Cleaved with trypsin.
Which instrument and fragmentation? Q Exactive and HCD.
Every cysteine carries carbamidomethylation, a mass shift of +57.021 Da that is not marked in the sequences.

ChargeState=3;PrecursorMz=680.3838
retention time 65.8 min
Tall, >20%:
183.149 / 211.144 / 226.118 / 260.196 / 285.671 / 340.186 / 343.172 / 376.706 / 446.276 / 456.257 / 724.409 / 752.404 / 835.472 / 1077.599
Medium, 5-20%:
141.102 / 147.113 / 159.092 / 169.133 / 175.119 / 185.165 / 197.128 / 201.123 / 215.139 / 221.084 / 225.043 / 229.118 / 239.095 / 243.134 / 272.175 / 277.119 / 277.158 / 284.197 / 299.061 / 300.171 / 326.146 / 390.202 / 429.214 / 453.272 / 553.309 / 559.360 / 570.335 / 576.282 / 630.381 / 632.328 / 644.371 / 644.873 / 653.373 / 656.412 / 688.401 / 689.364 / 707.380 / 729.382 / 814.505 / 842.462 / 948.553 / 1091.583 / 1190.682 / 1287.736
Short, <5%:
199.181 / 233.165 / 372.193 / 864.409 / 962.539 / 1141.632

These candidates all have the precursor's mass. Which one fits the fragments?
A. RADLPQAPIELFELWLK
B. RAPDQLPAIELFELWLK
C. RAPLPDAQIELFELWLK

Selected: A, RADLPQAPIELFELWLK.

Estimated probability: 99%
Annotation:
y1	147.113
immonium W	159.092
LP-CO internal	183.149
DL-CO internal	201.123
LP internal	211.144
IE-CO internal	215.139
PQ internal	226.118
DL internal	229.118
IE internal	243.134
y2	260.196
LW-CO internal	272.175
FE internal	277.119
b5++	277.158
LW internal	300.171
b3-NH3	326.146
PIE internal	340.186
b3	343.172
ELF-H2O internal	372.193
b7++	376.706
ELF internal	390.202
ELW internal	429.214
y3	446.276
PIEL internal	453.272
b4	456.257
b5	553.309
y4	559.360
FELW internal	576.282
y10++	644.371
y10++ iso1	644.873
y5	688.401
a7	724.409
PIELFE internal	729.382
b7	752.404
y6	835.472
y7	948.553
b9	962.539
y8	1077.599
b10	1091.583
y9	1190.682
y10	1287.736